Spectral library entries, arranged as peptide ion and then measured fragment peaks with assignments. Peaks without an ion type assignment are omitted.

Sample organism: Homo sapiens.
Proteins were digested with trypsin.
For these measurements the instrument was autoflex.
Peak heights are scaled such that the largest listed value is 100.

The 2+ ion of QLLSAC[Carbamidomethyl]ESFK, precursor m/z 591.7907
319.106	5	SAC[Carbamidomethyl] internal
355.238	6	b(3)
425.235	7	b(4)-17
471.213	6	y(8)(2+)
582.789	38	parent-18(2+)
583.284	41	parent-17(2+)
670.281	28	y(5)
741.315	45	y(6)
810.348	5	y(7)-18
828.352	100	y(7)
871.400	8	b(8)-18
941.437	72	y(8)
1054.512	9	y(9)
Probability correct: 0.99